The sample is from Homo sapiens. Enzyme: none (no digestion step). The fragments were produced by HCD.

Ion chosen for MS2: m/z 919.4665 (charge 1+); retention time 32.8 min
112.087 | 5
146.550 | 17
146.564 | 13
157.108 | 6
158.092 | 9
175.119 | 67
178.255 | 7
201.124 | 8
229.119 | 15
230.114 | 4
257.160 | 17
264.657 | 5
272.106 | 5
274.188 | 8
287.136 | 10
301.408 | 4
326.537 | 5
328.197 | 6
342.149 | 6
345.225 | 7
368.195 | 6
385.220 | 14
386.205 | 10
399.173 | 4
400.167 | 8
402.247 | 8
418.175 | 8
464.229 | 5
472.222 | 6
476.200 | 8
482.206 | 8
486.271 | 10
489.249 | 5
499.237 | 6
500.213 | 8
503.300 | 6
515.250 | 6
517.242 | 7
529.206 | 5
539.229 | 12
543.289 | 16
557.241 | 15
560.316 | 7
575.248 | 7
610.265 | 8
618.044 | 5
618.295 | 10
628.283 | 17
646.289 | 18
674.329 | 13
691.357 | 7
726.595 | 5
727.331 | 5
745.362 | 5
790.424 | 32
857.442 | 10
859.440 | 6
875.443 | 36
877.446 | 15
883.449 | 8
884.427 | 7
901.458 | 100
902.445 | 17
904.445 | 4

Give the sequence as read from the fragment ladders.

The uncharged mass of the precursor at m/z 919.4665 (1+) is 918.459 Da.

y series | from C-terminus | start H2O + H+ (19.018):
y1 175.119: +156.101 = R
y2 274.188: +99.069 = V
y3 345.225: +71.037 = A
y4 402.247: +57.022 = G
y6 560.316: +158.069 = a gap (could be A + S, or G + T, in either order)
y7 691.357: +131.041 = M
y8 790.424: +99.067 = V
What remains between the final y ion and the whole peptide (MH+)? 129.04 = E

b ions: N-terminus first, starting mass one proton (1.007):
b2 229.119: +228.112 = a gap (could be D + L/I, or E + V, or M + P, in either order)
b(n) 575.248: +346.129 = unidentified residues
b(n) 646.289: +71.041 = A
b(n) 745.362: +99.073 = V
Interval from the last b ion to the full peptide (MH+ less H2O): 156.09 = R

These singly charged ions give only part of the sequence: EVM[158.069 Da]GAVR.

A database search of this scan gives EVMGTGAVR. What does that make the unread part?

158.069: GT, 158.069 by calculation
The whole peptide comes to 918.459 Da, against 918.459 measured.

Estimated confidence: confident
Fragment assignments: 901.458 p-18, 175.119 y1, 790.424 y8, 646.289 b7, 628.283 b7-18, 902.445 p-17, 543.289 y6-17, 557.241 b6-18, 229.119 b2, 385.220 y4-17, 674.329 y7-17, 287.136 internal GTGA, 618.295 a7, 486.271 y5-17, 274.188 y2, 201.124 a2, 402.247 y4, 500.213 b5-18, 345.225 y3, 560.316 y6, 691.357 y7, 575.248 b6, 157.108 y1-18, 112.087 R-17 immonium, 745.362 b8, 399.173 b4-18, 230.114 internal TGA